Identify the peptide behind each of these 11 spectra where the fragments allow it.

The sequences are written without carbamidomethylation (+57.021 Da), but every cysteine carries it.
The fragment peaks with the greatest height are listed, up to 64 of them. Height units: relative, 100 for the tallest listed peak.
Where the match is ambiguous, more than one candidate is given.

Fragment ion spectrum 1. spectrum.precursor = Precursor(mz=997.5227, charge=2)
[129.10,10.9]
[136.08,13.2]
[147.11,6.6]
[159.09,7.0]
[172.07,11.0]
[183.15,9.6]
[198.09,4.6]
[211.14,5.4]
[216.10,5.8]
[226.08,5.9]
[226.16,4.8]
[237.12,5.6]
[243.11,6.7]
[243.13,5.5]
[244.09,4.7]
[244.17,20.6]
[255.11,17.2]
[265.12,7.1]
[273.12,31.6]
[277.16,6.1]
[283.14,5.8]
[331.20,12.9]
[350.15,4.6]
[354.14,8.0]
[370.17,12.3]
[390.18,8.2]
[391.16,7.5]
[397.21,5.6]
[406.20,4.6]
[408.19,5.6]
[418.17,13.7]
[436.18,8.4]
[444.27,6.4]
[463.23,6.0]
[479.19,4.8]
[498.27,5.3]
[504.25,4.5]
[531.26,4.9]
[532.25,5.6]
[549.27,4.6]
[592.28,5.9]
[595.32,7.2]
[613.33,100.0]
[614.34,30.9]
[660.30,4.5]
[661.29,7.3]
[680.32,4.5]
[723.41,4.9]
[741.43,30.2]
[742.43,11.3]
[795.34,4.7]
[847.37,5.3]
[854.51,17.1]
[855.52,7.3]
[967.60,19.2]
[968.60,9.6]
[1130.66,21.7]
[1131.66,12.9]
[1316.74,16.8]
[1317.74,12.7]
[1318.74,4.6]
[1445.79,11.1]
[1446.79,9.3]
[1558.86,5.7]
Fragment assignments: no assignments
Possible identities: none found

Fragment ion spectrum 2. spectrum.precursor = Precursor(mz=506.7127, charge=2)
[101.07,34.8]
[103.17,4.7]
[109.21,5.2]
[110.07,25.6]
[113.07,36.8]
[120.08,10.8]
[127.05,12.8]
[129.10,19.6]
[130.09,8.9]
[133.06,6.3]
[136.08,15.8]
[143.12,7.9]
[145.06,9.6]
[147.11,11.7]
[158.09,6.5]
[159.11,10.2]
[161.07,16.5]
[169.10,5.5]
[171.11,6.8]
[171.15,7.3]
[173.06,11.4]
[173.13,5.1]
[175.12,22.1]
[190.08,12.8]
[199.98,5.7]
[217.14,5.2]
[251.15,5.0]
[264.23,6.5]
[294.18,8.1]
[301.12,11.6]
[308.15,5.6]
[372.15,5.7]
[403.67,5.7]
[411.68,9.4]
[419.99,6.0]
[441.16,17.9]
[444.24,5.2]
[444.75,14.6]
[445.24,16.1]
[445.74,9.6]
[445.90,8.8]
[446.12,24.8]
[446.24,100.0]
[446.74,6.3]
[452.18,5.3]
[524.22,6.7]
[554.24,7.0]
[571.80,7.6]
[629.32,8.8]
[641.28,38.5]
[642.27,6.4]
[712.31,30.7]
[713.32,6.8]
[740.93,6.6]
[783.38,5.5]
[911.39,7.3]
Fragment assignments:
y1	175.12
y5	641.28
b2	372.15
y1-NH3	158.09
b3-H3PO4	441.16
b4-H3PO4	554.24
a1	101.07
y5 isotope	642.27
Possible identities:
1) KY(ph)S(ph)LVSR | likely, 65%
2) KY(ph)SLVS(ph)R | long shot, 25%
Same sequence; the site is what is uncertain.

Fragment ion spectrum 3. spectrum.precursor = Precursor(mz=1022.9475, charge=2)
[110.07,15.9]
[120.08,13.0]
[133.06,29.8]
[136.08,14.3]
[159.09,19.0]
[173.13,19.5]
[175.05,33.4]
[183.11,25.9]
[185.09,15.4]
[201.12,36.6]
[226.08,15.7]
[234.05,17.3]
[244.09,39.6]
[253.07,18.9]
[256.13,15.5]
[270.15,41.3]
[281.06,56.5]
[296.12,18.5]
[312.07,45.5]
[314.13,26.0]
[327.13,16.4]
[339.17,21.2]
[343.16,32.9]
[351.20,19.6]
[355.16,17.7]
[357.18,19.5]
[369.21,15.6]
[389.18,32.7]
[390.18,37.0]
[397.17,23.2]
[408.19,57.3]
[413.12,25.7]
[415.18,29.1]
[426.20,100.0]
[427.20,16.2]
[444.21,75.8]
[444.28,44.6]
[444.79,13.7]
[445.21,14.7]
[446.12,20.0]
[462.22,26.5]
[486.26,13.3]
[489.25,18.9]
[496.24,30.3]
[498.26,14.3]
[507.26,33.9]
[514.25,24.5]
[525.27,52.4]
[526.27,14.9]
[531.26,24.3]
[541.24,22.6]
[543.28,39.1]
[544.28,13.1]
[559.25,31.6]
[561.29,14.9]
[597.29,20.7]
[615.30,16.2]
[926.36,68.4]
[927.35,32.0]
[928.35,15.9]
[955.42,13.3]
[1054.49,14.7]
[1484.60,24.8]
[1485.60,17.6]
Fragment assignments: no assignments
Possible identities: unidentified

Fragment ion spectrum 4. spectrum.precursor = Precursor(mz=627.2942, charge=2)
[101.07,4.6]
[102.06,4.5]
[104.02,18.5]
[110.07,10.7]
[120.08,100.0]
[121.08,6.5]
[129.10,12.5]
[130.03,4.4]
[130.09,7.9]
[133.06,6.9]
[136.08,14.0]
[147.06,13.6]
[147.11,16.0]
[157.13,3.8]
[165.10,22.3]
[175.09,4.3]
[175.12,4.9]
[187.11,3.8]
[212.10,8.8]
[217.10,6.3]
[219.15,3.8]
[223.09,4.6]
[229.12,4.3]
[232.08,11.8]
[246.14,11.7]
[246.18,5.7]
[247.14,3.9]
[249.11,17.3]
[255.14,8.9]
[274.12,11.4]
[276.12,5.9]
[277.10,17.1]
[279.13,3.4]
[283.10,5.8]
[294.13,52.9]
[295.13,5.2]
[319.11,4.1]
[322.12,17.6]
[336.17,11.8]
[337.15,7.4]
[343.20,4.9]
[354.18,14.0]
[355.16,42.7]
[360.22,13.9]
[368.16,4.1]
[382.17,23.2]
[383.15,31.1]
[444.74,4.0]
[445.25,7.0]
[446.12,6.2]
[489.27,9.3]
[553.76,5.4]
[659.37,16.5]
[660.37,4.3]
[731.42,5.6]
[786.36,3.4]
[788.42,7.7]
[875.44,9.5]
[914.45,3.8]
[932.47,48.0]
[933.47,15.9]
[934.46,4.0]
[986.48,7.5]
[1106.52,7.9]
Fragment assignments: no assignments
Possible identities: no peptide assigned

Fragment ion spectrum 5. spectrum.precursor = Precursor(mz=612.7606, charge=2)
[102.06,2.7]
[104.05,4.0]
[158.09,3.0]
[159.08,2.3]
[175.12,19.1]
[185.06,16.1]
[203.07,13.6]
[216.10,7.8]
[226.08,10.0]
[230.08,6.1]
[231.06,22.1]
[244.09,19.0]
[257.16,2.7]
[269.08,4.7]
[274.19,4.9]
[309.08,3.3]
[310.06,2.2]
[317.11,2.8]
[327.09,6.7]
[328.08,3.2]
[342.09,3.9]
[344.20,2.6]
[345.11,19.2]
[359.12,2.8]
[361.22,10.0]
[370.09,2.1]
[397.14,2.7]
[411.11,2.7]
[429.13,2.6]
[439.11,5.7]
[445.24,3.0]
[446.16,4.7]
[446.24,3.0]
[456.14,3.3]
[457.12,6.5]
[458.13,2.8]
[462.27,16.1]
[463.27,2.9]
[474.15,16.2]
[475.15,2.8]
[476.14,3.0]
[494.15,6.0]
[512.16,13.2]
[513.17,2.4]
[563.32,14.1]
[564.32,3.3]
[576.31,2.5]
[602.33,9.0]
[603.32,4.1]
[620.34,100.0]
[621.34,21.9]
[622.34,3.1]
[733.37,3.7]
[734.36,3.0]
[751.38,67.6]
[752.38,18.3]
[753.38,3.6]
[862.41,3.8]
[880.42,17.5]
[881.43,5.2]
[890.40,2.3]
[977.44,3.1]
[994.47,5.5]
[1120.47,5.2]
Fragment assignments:
y5	751.38
y6	880.42
y7	977.44
b3	344.20
b5	602.33
y5-H2O	733.37
y6-H2O	862.41
a4	445.24
precursor-H3PO4++	563.32
y5 isotope	752.38
y6 isotope	881.43
Possible identities:
1) M(ox)VPEEFFT(ph)K as its M+1 isotope | very likely, 95%
PTMs: oxidation on M1 and phosphorylation on T8 | Explained intensity: 25% | Residues the ladder does not order: M1-V2, F6-K9

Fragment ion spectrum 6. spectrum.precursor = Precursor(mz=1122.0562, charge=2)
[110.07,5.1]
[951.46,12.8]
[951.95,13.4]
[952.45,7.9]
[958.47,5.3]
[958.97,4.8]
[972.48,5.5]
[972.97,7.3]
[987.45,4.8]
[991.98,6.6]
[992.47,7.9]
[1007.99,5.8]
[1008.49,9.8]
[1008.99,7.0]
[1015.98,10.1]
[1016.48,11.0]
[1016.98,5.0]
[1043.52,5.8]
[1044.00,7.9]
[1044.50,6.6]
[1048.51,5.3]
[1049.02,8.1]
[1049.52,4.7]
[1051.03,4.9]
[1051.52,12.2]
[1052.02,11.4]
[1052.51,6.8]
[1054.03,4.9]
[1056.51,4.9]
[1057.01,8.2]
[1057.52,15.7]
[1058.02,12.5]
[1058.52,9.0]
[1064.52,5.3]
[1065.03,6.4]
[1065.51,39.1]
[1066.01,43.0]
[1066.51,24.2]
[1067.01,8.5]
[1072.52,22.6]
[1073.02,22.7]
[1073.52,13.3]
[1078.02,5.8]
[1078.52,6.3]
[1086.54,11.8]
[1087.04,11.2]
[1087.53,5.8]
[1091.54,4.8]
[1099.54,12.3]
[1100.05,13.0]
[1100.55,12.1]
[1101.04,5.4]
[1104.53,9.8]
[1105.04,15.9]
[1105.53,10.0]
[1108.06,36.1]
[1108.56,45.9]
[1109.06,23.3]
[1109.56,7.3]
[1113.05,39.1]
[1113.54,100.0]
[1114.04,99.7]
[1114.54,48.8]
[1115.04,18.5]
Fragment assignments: no assignments
Possible identities: none found

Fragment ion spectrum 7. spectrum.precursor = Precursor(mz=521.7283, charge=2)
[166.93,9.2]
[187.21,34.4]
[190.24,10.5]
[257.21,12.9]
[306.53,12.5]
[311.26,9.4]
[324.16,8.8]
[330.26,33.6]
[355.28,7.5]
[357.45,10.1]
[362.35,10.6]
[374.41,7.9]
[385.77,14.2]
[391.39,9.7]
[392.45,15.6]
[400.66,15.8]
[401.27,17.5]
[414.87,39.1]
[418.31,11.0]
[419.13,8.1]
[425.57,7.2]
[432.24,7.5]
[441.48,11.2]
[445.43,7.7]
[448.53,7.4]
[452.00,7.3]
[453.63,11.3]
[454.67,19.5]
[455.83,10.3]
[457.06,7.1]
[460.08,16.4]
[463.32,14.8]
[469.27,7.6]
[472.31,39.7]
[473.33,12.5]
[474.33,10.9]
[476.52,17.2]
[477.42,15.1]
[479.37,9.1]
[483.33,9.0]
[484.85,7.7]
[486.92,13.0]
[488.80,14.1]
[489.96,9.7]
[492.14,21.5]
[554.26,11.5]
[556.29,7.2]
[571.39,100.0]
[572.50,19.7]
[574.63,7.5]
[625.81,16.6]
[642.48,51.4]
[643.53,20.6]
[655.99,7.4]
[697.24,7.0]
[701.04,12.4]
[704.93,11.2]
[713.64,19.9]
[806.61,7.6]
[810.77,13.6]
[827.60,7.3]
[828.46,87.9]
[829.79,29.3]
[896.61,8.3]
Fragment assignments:
y4	472.31
y8	828.46
b3	330.26
b6	571.39
b9	896.61
y4-H3PO4	374.41
y5-H3PO4	445.43
a2	187.21
y3 or b4	401.27
b7 or y6	642.48
y4 isotope	473.33
b6 isotope	572.50
Possible identities:
1) LTDAVAAS(ph)SQ | likely, 65%
2) LTDAVAASS(ph)Q | long shot, 30%
Same sequence; the site is what is uncertain.

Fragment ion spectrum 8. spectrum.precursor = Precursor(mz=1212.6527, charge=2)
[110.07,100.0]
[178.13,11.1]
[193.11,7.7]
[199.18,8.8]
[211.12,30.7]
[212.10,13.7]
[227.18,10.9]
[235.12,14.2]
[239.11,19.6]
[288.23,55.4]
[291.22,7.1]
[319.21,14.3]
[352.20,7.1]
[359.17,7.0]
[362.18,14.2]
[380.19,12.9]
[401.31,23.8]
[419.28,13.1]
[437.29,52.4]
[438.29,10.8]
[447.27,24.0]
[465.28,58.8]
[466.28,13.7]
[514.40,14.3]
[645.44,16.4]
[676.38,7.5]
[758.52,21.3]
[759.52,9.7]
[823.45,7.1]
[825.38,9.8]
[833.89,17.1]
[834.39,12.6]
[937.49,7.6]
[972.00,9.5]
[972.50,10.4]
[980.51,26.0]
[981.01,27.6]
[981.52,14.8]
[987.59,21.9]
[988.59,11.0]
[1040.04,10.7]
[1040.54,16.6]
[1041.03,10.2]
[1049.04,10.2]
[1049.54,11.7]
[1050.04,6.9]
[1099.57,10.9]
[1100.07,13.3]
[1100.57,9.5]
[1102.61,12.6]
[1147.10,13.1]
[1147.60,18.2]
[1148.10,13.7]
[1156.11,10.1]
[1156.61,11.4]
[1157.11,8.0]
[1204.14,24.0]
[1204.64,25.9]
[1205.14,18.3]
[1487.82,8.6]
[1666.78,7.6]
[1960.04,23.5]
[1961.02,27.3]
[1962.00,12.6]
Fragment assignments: no assignments
Possible identities: unassigned

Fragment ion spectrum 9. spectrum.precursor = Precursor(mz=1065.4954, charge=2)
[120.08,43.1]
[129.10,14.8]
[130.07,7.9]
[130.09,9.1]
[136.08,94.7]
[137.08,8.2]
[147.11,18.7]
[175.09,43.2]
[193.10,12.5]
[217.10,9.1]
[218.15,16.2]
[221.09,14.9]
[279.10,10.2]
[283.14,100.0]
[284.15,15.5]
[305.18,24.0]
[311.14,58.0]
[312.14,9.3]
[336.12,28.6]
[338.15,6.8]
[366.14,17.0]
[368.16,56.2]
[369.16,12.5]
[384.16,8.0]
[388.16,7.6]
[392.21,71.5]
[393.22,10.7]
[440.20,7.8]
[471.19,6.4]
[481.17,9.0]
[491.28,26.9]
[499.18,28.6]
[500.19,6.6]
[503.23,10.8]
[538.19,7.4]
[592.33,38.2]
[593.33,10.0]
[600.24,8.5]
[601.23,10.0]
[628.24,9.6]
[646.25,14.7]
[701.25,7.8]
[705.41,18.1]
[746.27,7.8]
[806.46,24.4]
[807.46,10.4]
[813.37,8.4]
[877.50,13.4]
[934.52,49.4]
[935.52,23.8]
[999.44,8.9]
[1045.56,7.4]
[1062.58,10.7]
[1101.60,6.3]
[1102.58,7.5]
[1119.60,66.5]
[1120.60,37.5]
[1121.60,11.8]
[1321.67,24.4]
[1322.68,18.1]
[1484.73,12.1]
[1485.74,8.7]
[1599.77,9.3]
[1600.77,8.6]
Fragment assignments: no assignments
Possible identities: no peptide assigned

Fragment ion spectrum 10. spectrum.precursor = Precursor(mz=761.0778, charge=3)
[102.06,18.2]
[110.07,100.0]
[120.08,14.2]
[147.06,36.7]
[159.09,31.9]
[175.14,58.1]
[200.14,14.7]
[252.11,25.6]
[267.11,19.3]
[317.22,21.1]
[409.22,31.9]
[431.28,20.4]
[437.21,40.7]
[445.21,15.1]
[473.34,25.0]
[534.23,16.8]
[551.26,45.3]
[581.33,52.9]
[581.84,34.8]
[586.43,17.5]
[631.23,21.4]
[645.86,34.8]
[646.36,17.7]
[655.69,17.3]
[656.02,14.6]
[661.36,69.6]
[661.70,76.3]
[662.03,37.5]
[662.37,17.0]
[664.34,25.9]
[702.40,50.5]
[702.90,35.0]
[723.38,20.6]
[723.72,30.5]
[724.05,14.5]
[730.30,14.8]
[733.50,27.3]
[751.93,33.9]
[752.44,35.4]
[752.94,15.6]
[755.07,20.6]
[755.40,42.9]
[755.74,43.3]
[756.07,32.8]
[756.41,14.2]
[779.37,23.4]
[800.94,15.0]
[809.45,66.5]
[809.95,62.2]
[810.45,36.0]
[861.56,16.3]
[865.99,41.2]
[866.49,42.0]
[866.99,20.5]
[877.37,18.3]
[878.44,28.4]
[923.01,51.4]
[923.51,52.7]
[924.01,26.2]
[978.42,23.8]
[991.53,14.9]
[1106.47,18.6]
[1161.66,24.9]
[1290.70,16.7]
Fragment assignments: no assignments
Possible identities: no confident match

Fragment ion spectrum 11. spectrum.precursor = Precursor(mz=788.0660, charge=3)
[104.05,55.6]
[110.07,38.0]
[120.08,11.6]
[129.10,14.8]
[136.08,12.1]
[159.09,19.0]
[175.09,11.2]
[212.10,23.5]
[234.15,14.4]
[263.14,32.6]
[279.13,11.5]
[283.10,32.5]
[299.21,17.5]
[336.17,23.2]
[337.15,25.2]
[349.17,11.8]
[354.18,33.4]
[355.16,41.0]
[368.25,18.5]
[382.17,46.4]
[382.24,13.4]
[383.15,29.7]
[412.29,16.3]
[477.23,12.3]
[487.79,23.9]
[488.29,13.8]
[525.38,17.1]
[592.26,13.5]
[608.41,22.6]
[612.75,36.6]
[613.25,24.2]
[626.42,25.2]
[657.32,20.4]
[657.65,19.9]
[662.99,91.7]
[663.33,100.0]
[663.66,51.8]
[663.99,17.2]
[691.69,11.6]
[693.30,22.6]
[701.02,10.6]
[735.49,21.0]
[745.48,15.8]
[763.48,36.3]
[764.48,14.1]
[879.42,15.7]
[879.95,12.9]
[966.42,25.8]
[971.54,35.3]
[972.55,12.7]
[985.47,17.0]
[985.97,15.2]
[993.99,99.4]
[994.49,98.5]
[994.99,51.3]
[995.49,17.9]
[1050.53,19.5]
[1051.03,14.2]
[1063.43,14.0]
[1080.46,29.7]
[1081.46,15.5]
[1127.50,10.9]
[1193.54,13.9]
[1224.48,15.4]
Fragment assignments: no assignments
Possible identities: unassigned

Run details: This one is from Oryza sativa. The measurements were made on LTQ Orbitrap Velos. The fragment scans are low resolution (about ±0.5 m/z).